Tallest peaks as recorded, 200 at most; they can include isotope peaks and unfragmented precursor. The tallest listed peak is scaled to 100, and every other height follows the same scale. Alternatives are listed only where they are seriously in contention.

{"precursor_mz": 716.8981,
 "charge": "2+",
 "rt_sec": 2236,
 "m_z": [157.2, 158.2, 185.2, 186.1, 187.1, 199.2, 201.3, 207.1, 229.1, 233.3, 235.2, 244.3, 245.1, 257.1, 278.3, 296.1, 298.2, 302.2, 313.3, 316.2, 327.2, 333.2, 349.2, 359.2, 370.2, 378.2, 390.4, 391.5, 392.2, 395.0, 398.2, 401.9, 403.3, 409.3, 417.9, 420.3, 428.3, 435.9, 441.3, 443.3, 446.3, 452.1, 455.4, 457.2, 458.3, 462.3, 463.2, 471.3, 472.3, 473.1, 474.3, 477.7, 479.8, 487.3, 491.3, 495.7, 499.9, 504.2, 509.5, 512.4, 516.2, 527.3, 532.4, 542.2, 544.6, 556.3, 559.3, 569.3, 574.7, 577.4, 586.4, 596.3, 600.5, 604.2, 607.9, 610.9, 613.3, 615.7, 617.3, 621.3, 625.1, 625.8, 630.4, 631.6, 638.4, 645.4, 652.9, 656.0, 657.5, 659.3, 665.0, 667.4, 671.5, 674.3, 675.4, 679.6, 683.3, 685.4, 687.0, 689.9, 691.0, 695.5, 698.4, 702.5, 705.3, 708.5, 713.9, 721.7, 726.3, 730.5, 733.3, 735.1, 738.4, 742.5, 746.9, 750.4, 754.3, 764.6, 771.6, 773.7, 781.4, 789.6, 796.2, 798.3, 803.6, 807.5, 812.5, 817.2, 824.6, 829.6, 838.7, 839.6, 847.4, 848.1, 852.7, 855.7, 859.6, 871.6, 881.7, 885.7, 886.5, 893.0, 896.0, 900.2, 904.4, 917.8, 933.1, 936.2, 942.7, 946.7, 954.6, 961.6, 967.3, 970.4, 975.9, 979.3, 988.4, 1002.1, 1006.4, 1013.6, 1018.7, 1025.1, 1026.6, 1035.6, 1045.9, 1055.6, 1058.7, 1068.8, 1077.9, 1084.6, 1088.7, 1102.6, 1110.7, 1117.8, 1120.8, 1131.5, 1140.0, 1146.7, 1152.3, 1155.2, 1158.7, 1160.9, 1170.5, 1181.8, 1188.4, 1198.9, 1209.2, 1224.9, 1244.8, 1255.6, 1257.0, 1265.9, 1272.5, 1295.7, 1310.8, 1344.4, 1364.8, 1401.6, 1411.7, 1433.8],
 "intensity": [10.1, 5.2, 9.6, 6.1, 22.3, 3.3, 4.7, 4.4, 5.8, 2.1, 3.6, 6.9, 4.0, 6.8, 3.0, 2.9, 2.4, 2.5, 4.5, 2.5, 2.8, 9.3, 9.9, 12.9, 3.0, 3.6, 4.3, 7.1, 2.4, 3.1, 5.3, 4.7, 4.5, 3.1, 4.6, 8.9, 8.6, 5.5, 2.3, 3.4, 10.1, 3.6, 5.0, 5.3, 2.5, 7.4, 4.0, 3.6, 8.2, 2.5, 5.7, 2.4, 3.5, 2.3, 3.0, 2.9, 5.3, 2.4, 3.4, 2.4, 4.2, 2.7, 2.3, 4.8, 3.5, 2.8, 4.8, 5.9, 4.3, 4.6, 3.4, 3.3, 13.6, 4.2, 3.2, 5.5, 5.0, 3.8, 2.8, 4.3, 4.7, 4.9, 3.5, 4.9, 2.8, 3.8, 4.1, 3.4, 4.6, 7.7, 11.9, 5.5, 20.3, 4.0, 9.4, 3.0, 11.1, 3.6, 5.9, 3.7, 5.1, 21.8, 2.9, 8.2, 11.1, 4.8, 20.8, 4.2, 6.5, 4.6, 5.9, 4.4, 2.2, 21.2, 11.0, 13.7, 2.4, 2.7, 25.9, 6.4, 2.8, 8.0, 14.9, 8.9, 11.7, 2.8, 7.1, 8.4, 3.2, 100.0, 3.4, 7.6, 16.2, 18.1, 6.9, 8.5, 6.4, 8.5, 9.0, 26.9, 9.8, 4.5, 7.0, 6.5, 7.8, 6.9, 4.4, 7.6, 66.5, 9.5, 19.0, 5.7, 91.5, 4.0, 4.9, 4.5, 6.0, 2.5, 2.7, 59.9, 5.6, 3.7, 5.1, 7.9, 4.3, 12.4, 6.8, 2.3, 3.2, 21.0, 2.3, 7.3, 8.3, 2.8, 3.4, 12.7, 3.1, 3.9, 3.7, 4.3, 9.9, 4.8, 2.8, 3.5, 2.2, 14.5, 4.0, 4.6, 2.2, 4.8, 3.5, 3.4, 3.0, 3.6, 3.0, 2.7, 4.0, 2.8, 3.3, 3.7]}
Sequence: SFNAALSAAQILAR
Certainty: firm
Modified residues: none | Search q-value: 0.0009
Peak assignments: 157.2 y1-H2O, 235.2 b2, 349.2 b3, 359.2 y3, 392.2 a4, 403.3 b4-NH3, 420.3 b4, 472.3 y4 or y9++, 474.3 b5-NH3, 491.3 b5, 586.4 b6-H2O, 600.5 y5, 671.5 y6, 742.5 y7, 812.5 y8-NH3, 829.6 y8, 942.7 y9, 1013.6 y10, 1084.6 y11, 1198.9 y12

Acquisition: The sample: run type: fraction series; organism: Candidatus Nanohaloarchaeum antarcticus with Halorubrum lacusprofundi (enrichment co-culture); material: cells (whole cell protein extract); extract: SDS-PAGE gel slice, in-gel trypsin digest; fraction: gel slice below 52 kDa. The protein sample was treated with trypsin for digestion. Measurements were performed with Orbitrap Fusion Lumos as the instrument. Fragments were measured at unit resolution, so match them within 0.5 m/z.